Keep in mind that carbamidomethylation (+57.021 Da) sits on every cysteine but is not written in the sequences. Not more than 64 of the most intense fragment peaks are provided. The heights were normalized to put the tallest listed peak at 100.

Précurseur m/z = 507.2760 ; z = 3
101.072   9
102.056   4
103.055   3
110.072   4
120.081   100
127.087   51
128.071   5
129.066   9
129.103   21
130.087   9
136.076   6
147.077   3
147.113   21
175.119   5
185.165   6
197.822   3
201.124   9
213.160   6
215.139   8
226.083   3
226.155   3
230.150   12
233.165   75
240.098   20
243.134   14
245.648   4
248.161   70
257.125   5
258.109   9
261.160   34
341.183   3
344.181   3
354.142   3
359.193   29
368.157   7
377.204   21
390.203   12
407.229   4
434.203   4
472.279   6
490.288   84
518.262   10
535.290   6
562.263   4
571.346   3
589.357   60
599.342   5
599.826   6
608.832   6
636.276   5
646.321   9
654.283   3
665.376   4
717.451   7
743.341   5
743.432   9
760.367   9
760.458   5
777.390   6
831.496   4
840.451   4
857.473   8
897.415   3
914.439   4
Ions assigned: 147.113 -> y1, 248.161 -> y2, 377.204 -> y3, 490.288 -> y4, 245.648 -> y4 2+, 589.357 -> y5, 760.458 -> y6, 261.160 -> b2, 390.203 -> b3, 518.262 -> b4, 646.321 -> b5, 760.367 -> b6, 129.103 -> y1-H2O, 130.087 -> y1-NH3, 230.150 -> y2-H2O, 359.193 -> y3-H2O, 472.279 -> y4-H2O, 571.346 -> y5-H2O, 743.432 -> y6-NH3, 857.473 -> y7-NH3, 743.341 -> b6-NH3, 914.439 -> b7-NH3, 233.165 -> a2, 185.165 -> VL-CO internal, 213.160 -> VL internal, 215.139 -> LE-CO internal, 240.098 -> EQ-H2O internal, 243.134 -> LE internal, 257.125 -> QQ internal, 258.109 -> EQ internal, 344.181 -> LET internal, 101.072 -> imm Q, 102.056 -> imm E, 120.081 -> imm F
Sequences that fit: {"FLEQQNK[Carbamyl]VLETK": "high, 99%"}
Mods: carbamylation on K7
Precursor error: +1.3 ppm
Intensity explained: 79%
Backbone bonds with an ion: 10 of 11

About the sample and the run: The specimen is from Homo sapiens. Sample details: material: saliva; clinical group: healthy; fraction: 1. Digestion protease: trypsin. The fragments were produced by HCD.